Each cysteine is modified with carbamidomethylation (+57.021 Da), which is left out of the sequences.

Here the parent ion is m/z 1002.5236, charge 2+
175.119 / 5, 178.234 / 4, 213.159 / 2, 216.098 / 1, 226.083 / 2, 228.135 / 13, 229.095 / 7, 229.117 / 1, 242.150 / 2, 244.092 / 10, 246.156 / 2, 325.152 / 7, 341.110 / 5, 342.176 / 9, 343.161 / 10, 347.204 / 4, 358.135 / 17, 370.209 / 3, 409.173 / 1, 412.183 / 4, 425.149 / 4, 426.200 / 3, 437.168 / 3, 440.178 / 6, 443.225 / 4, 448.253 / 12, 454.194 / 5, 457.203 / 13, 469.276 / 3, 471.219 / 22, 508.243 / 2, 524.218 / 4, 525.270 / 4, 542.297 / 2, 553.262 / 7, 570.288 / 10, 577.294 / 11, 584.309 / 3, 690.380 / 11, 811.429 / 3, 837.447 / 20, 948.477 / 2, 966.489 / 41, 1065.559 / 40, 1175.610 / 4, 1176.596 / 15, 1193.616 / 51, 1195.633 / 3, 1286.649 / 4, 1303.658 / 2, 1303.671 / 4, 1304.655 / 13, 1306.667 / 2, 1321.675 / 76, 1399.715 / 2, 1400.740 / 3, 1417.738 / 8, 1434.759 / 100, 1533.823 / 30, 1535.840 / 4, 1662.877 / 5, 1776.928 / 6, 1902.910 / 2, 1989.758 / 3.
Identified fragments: 175.12 y1 | 213.16 internal VL | 216.10 internal NE-CO | 226.08 internal NE-H2O | 228.14 b2 | 229.10 internal NN | 229.12 internal EV | 242.15 internal LQ | 244.09 internal NE | 246.16 y2 | 325.15 b3-NH3 | 342.18 b3 | 343.16 internal NEV | 347.20 y3 | 358.14 internal NNE | 370.21 internal LQQ | 443.23 a4 | 448.25 y4 | 454.19 b4-NH3 | 457.20 internal NNEV | 469.28 internal VLQQ | 471.22 b4 | 542.30 a5 | 553.26 b5-NH3 | 570.29 b5 | 577.29 y5 | 690.38 y6 | 811.43 b7 | 837.45 y7 | 948.48 y8-H2O | 966.49 y8 | 1065.56 y9 | 1175.61 y10-H2O | 1176.60 y10-NH3 | 1193.62 y10 | 1303.66 y11-H2O | 1304.66 y11-NH3 | 1321.68 y11 | 1417.74 y12-NH3 | 1434.76 y12 | 1533.82 y13 | 1662.88 y14 | 1776.93 y15
Match: INNEVLQQVEFLETTAR - very strong
Monoisotopic mass: 2003.0324 Da | Backbone bonds with an ion: 15 of 16

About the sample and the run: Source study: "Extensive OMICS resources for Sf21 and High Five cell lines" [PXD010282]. Organisms in this study: Spodoptera frugiperda and Trichoplusia ni. Sample conditions: strain: High Five; material: cells; extract: tryptic peptides, high pH reversed-phase prefractionated; method: MaxQuant Andromeda peak list, HCD FTMS. The digest was prepared with trypsin. Multiply charged fragments may be listed at their singly charged m/z, since the data were charge-deconvoluted.